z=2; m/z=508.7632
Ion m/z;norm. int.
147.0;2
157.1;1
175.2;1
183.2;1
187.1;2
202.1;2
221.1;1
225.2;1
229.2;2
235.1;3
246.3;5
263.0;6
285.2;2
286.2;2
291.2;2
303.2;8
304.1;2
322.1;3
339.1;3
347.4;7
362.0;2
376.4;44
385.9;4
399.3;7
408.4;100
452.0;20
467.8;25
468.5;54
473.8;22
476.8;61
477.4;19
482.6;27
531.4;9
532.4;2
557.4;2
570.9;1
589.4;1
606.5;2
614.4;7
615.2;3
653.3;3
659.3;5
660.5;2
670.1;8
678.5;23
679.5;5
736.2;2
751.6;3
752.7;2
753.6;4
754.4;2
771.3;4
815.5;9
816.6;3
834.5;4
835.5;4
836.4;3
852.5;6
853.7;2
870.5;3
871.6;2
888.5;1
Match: NSHM[Oxidation]ALTVK
Confidence: 0.99
Other candidates: none in contention
PTMs: oxidation on M4
Elemental formula: C42H73N13O14S
Share of listed intensity explained: 36%
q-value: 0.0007
Observed mass: 1015.512 Da
Identified fragments: 246.3 -> y2; 347.4 -> y3; 531.4 -> y5; 678.5 -> y6; 815.5 -> y7; 408.4 -> y7++; 452.0 -> y8++; 339.1 -> b3; 771.3 -> b7; 870.5 -> b8; 322.1 -> b3-NH3; 653.3 -> b6-NH3; 852.5 -> b8-H2O; 532.4 -> y5 M+1; 679.5 -> y6 M+1; 816.6 -> y7 M+1; 871.6 -> b8 M+1

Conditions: Organism: Bacillus subtilis subsp. subtilis str. 168. Sample conditions: strain: 168; material: cells; medium: LB; extract: anti-FLAG affinity pull-down, in-gel tryptic digest. The peptides come from proteins digested with trypsin. Spectra were acquired on Q Exactive Plus. Low-resolution MS/MS; allow 0.5 m/z on fragment masses.